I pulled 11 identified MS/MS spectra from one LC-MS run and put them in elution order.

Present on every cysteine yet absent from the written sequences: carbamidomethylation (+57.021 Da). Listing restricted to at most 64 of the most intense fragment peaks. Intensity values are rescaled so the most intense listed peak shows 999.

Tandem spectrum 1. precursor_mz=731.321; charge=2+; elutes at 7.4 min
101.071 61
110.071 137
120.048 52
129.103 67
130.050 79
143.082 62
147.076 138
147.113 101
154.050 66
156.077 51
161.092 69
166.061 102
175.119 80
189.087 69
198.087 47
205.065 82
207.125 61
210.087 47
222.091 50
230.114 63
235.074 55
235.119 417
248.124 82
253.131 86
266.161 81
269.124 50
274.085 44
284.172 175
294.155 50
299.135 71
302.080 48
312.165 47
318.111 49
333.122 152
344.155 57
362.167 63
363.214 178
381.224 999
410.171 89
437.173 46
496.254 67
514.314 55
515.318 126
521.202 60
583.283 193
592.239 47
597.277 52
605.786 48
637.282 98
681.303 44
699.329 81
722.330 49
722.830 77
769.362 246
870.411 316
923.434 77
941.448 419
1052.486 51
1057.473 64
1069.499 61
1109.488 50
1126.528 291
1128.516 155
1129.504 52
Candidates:
- TSM[Oxidation]GQATWSDPHK (90%)
PTMs: oxidation on M3; Calculated mass: 1460.6354 Da; Cleavages seen: 11 of 12; Taxon: Homo sapiens; Stretches of unproven order: T1-S2
Marked peaks:
381.224 → y3+
941.448 → y8+
235.119 → internal PH
870.411 → y7+
1126.528 → y10+
769.362 → y6+
583.283 → y5+
363.214 → y3-H2O+
284.172 → y2+
333.122 → internal M[Oxidation]GQ
110.071 → Imm-H
147.113 → y1+
637.282 → y11++
205.065 → internal M[Oxidation]G
699.329 → p-CH4SO++
266.161 → y2-H2O+
923.434 → y8-H2O+
161.092 → a2+
189.087 → b2+
129.103 → y1-H2O+
496.254 → y4+
207.125 → internal PH-CO
101.071 → Imm-Q
1069.499 → y9+
521.202 → b5+
235.074 → internal SM[Oxidation]
1052.486 → y9-NH3+
318.111 → b3-H2O+
592.239 → b6+

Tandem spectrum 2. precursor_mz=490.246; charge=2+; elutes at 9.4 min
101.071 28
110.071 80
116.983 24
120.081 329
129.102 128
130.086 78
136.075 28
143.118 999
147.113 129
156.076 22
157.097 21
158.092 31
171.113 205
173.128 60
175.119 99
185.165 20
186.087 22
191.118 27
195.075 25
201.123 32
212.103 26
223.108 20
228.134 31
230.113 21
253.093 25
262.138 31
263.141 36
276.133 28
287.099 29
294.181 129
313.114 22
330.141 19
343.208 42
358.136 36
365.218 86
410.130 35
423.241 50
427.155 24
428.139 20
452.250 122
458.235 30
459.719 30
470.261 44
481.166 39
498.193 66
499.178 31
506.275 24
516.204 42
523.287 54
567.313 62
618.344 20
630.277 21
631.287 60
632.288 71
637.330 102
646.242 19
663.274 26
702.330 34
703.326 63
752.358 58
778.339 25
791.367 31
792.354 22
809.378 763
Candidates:
- AVGDNASAFK (99%)
PTMs: none; Calculated mass: 978.4771 Da; Cleavages seen: 8 of 9; Taxon: Homo sapiens; Stretches of unproven order: A1-V2
Marked peaks:
143.118 → a2+
809.378 → y8+
120.081 → Imm-F
171.113 → b2+
147.113 → y1+
294.181 → y2+
129.102 → y1-H2O+
452.250 → y4+
637.330 → y6+
365.218 → y3+
130.086 → y1-NH3+
752.358 → y7+
523.287 → y5+
358.136 → internal GDNA
791.367 → y8-H2O+
158.092 → internal NA-CO
228.134 → b3+
287.099 → internal GDN
212.103 → internal ASA-H2O
792.354 → y8-NH3+
186.087 → internal NA
230.113 → internal ASA
157.097 → internal VG

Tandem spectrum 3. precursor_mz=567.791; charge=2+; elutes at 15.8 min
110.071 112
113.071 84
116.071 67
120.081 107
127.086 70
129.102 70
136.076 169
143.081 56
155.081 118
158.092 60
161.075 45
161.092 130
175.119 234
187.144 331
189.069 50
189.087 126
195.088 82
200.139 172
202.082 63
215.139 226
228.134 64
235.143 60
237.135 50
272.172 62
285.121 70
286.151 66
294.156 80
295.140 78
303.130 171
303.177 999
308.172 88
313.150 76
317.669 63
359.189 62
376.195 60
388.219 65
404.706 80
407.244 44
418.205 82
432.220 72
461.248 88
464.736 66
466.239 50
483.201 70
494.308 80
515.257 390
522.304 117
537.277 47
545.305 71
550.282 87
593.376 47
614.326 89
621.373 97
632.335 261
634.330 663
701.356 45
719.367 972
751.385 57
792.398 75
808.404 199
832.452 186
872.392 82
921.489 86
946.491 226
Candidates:
- TSNISSLEGAR (99%)
PTMs: none; Calculated mass: 1133.5677 Da; Cleavages seen: 8 of 10; Taxon: Homo sapiens; Stretches of unproven order: T1-S2, G9-A10
Marked peaks:
303.177 → y3+
719.367 → y7+
632.335 → y6+
175.119 → y1+
946.491 → y9+
832.452 → y8+
200.139 → internal NI-CO
303.130 → b3+
161.092 → a2+
189.087 → b2+
614.326 → y6-H2O+
872.392 → b9-NH3+
432.220 → y4+
545.305 → y5+
285.121 → b3-H2O+
286.151 → y3-NH3+
228.134 → internal NI
202.082 → internal SN
158.092 → y1-NH3+
701.356 → y7-H2O+

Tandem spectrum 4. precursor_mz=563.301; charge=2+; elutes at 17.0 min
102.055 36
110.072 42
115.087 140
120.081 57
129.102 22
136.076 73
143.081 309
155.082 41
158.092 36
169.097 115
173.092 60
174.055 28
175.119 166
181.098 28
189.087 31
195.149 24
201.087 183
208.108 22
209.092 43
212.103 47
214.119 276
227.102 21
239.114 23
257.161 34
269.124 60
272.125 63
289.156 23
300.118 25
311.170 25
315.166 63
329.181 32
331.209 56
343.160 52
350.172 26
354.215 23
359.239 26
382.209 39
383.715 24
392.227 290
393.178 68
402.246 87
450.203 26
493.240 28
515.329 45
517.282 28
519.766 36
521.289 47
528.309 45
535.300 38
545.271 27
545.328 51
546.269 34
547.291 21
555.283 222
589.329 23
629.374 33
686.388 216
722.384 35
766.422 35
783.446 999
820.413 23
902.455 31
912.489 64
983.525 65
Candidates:
- AAAEPGNLAGVR (90%)
PTMs: none; Calculated mass: 1124.5938 Da; Cleavages seen: 9 of 11; Taxon: Homo sapiens; Stretches of unproven order: G10-V11
Marked peaks:
783.446 → y8+
143.081 → b2+
392.227 → y8++
214.119 → b3+
686.388 → y7+
201.087 → internal AE
175.119 → y1+
115.087 → a2+
402.246 → y4+
983.525 → y10+
912.489 → y9+
315.166 → a4+
272.125 → internal AAE
269.124 → internal PGN
173.092 → internal AE-CO
331.209 → y3+
343.160 → b4+
515.329 → y5+
209.092 → internal EP-H2O
155.082 → internal PG
382.209 → internal PGNL
158.092 → y1-NH3+
102.055 → Imm-E
766.422 → y8-NH3+
257.161 → y2-NH3+
629.374 → y6+
383.715 → y8-NH3++
227.102 → internal EP

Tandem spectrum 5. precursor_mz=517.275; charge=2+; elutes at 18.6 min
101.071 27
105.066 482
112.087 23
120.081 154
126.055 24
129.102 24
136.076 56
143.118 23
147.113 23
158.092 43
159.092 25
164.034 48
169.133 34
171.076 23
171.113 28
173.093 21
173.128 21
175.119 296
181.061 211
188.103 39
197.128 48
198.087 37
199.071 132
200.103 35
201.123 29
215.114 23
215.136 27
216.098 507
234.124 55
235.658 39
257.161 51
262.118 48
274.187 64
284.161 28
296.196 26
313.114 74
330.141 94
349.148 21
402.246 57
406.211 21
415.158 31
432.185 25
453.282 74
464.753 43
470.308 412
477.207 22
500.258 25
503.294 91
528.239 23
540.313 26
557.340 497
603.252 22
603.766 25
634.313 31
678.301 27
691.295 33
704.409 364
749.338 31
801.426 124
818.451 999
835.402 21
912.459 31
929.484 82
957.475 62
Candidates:
- SQNFSPVVR (99%)
PTMs: none; Calculated mass: 1032.5352 Da; Cleavages seen: 6 of 8; Taxon: Homo sapiens; Stretches of unproven order: S1-Q2, P6-V7
Marked peaks:
818.451 → y7+
216.098 → b2+
557.340 → y5+
470.308 → y4+
704.409 → y6+
175.119 → y1+
120.081 → Imm-F
199.071 → b2-NH3+
801.426 → y7-NH3+
330.141 → b3+
929.484 → y8-NH3+
453.282 → y4-NH3+
313.114 → b3-NH3+
274.187 → y2+
234.124 → internal NF-CO
257.161 → y2-NH3+
197.128 → internal PV
262.118 → internal NF
464.753 → y8-H2O++
158.092 → y1-NH3+
235.658 → y4++
188.103 → a2+
198.087 → b2-H2O+
169.133 → internal PV-CO
284.161 → internal SPV
101.071 → Imm-Q
296.196 → internal PVV
540.313 → y5-NH3+
112.087 → Imm-R-NH3
477.207 → b4+
349.148 → internal NFS

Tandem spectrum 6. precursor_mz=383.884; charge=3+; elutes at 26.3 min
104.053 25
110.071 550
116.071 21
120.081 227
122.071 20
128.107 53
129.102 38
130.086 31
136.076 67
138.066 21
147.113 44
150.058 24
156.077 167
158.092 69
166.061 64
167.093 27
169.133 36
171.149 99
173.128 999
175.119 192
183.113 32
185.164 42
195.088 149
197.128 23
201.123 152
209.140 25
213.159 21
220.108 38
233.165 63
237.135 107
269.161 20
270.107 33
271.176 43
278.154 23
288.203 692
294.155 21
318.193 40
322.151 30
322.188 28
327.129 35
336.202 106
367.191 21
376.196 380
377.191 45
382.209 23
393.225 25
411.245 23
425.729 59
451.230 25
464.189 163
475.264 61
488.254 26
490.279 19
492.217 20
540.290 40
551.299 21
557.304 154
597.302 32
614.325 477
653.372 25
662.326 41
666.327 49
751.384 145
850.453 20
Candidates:
- SLVVHGPGDLR (99%)
PTMs: none; Calculated mass: 1148.6302 Da; Cleavages seen: 7 of 10; Taxon: Homo sapiens; Stretches of unproven order: S1-L2, P7-D9
Marked peaks:
173.128 → a2+
288.203 → y2+
110.071 → Imm-H
614.325 → y6+
376.196 → y7++
175.119 → y1+
557.304 → y5+
201.123 → b2+
195.088 → internal HG
751.384 → y7+
237.135 → internal VH
336.202 → internal VVH
158.092 → y1-NH3+
475.264 → y9++
425.729 → y8++
271.176 → y2-NH3+
185.164 → internal LV-CO
327.129 → internal GPGD
270.107 → internal PGD
597.302 → y6-NH3+
183.113 → b2-H2O+
167.093 → internal HG-CO
393.225 → internal VVHG
209.140 → internal VH-CO
367.191 → y7-H2O++
213.159 → internal LV
294.155 → internal VHG
850.453 → y8+

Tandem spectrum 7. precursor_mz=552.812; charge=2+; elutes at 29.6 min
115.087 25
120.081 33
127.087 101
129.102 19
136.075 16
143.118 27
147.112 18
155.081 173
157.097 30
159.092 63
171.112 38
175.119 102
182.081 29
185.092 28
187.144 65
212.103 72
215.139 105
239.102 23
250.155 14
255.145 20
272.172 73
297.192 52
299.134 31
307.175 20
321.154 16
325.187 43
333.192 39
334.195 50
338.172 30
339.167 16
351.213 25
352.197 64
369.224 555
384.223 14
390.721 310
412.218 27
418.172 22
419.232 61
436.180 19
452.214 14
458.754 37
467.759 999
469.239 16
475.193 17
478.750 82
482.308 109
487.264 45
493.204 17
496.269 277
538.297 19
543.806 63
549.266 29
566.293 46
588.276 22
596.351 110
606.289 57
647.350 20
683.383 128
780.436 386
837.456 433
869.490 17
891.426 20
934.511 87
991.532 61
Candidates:
- LGPGPSNLPPR (99%)
PTMs: none; Calculated mass: 1103.6087 Da; Cleavages seen: 10 of 10; Taxon: Homo sapiens; Stretches of unproven order: none
Marked peaks:
467.759 → y9++
369.224 → y3+
837.456 → y8+
780.436 → y7+
390.721 → y7++
496.269 → y10++
155.081 → internal GP
683.383 → y6+
596.351 → y5+
482.308 → y4+
175.119 → y1+
127.087 → internal GP-CO
934.511 → y9+
272.172 → y2+
212.103 → internal GPG
352.197 → y3-NH3+
543.806 → p-H2O++
419.232 → y8++
991.532 → y10+
606.289 → b7-NH3+
297.192 → a4+
566.293 → internal PGPSNL
487.264 → y10-H2O++
325.187 → b4+
333.192 → y6-H2O++
171.112 → b2+
458.754 → y9-H2O++
299.134 → internal PSN
157.097 → internal PS-CO
185.092 → internal PS
143.118 → a2+
412.218 → internal PSNL
351.213 → y3-H2O+
255.145 → y2-NH3+
307.175 → b4-H2O+
339.167 → internal PGPS
250.155 → b3-H2O+

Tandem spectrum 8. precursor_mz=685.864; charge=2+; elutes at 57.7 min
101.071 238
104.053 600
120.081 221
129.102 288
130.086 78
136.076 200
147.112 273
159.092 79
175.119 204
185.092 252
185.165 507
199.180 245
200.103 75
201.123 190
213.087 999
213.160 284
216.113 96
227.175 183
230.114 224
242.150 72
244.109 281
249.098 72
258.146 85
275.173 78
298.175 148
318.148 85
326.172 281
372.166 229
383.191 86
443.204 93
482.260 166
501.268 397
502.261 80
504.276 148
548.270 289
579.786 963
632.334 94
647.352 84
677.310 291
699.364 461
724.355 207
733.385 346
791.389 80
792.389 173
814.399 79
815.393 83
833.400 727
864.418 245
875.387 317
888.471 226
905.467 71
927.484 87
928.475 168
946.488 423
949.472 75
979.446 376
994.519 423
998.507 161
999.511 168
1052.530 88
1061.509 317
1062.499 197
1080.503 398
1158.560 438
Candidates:
- VLPDIGVEGSEQK (99%)
PTMs: none; Calculated mass: 1369.7089 Da; Cleavages seen: 8 of 12; Taxon: Homo sapiens; Stretches of unproven order: V1-L2, G6-V7, G9-E11
Marked peaks:
579.786 → y11++
833.400 → y8+
185.165 → a2+
1158.560 → y11+
946.488 → y9+
1061.509 → y10+
677.310 → y6+
548.270 → y5+
129.102 → y1-H2O+
213.160 → b2+
326.172 → internal LPD
147.112 → y1+
101.071 → Imm-Q
928.475 → y9-H2O+
482.260 → internal PDIGV
383.191 → internal PDIG
258.146 → y2-NH3+
815.393 → y8-H2O+
130.086 → y1-NH3+
275.173 → y2+
Another precursor seems to contribute: GWQALDPTPQEK/2 at m/z 685.34, with b2+ 244.109, b3+ 372.166, b4+ 443.204, y4+ 501.268, y6+ 699.364, y7+ 814.399, y8+ 927.484

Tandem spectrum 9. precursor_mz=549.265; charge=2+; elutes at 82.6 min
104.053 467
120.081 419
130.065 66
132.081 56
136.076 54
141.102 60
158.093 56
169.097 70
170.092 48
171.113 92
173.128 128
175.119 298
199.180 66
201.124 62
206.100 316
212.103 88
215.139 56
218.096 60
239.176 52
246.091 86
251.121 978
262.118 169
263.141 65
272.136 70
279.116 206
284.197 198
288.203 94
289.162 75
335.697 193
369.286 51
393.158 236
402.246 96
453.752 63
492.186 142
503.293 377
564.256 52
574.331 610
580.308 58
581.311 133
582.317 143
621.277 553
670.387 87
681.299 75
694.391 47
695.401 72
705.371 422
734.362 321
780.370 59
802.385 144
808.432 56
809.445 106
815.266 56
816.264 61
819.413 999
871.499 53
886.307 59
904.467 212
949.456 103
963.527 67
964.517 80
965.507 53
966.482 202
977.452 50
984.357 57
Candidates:
- MFNMATLNR (99%)
PTMs: none; Calculated mass: 1096.5158 Da; Cleavages seen: 8 of 8; Taxon: Homo sapiens; Stretches of unproven order: none
Marked peaks:
819.413 → y7+
251.121 → a2+
574.331 → y5+
104.053 → Imm-M
705.371 → y6+
120.081 → Imm-F
503.293 → y4+
175.119 → y1+
393.158 → b3+
279.116 → b2+
966.482 → y8+
262.118 → internal FN
802.385 → y7-NH3+
949.456 → y8-NH3+
402.246 → y3+
246.091 → internal NM
289.162 → y2+
272.136 → y2-NH3+
218.096 → internal NM-CO
158.093 → y1-NH3+
215.139 → internal TL

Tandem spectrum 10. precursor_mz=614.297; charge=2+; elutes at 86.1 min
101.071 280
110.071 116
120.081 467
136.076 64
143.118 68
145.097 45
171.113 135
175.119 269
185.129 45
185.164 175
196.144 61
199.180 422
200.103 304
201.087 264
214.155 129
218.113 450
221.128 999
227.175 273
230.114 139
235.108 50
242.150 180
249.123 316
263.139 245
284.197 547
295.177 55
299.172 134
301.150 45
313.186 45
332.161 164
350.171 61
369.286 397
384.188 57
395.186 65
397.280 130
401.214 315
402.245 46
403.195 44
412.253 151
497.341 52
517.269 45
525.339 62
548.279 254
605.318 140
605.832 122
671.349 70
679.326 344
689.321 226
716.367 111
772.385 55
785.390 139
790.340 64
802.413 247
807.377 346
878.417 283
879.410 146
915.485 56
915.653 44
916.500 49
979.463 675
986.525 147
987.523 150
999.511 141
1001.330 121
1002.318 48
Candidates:
- TFTAQMFPER (99%)
PTMs: none; Calculated mass: 1226.5754 Da; Cleavages seen: 7 of 9; Taxon: Homo sapiens; Stretches of unproven order: T1-F2, P8-E9
Marked peaks:
221.128 → a2+
979.463 → y8+
120.081 → Imm-F
807.377 → y6+
679.326 → y5+
249.123 → b2+
401.214 → y3+
878.417 → y7+
101.071 → Imm-Q
175.119 → y1+
548.279 → y4+
332.161 → b3-H2O+
395.186 → y6-H2O++
350.171 → b3+
384.188 → y3-NH3+
301.150 → internal TAQ
403.195 → b4-H2O+

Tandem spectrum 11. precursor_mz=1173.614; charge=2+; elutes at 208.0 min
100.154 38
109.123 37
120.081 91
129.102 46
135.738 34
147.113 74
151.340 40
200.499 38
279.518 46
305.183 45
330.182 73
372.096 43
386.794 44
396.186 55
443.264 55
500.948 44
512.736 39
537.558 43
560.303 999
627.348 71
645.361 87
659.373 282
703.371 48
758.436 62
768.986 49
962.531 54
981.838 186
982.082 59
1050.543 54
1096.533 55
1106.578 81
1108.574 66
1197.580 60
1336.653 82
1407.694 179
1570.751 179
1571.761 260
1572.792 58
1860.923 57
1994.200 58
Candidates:
- FLSITTIYAETGSGFVVPSASAK (90%)
PTMs: none; Calculated mass: 2345.2155 Da; Cleavages seen: 10 of 22; Taxon: Homo sapiens; Stretches of unproven order: F1-I7, E10-T11, G12-S13, G14-F15, P18-A20, S21-A22
Marked peaks:
560.303 → y6+
659.373 → y7+
1571.761 → y16+ 13C
1570.751 → y16+
1407.694 → y15+
120.081 → Imm-F
645.361 → b6-H2O+
1336.653 → y14+
1106.578 → y12+
147.113 → y1+
330.182 → b3-H2O+
758.436 → y8+
443.264 → b4-H2O+
962.531 → y10+
129.102 → y1-H2O+
305.183 → y3+

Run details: This sample is of Homo sapiens origin. The experiment used HCD for fragmentation.